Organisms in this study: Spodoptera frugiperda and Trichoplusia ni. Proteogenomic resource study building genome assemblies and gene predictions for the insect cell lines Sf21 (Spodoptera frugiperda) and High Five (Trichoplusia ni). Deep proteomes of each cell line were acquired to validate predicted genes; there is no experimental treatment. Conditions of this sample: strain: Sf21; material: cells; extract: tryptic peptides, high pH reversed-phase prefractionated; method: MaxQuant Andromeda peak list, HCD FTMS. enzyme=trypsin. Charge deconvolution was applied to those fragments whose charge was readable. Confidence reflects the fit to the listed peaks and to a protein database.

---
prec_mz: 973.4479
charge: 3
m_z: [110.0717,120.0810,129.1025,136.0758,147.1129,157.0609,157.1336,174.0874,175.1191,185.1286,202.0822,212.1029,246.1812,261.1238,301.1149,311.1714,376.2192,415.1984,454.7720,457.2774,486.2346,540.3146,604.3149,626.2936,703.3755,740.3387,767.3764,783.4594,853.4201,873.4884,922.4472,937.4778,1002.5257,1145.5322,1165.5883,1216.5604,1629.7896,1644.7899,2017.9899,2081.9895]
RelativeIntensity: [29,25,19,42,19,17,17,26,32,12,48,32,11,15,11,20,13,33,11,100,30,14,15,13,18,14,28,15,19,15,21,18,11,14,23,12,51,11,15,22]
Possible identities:
1. NSNGETSFPYLHDNIYEAVYM[Oxidation]PNVK - fairly confident, 90%
Chemical formula: C130H188N32O43S; Monoisotopic mass: 2917.3229 Da; Mass error: -0.3 ppm; Backbone bonds with an ion: 8 of 24; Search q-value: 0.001; Neutral mass: 2917.322 Da; Order not fixed by the main ion series: N1-S2, N3-F8, P9-E17, A18-V19, P22-N23
Annotated peaks: y1 = 147.1129, y2 = 246.1812, y4 = 457.2774, y5 = 604.3149, y6 = 767.3764, y8 = 937.4778, y17 = 2081.9895, b2 = 202.0822, y1-H2O = 129.1025, y5-CH4SO = 540.3146, y6-CH4SO = 703.3755, y8-CH4SO = 873.4884, y9-CH4SO = 1002.5257, y10-CH4SO = 1165.5883, y17-CH4SO = 2017.9899, a2 = 174.0874, internal PN = 212.1029, internal PY = 261.1238, internal NGE = 301.1149, internal PNV = 311.1714, internal PYLHD = 626.2936, internal PYLHDN = 740.3387, Imm-H = 110.0717, Imm-F = 120.0810, Imm-Y = 136.0758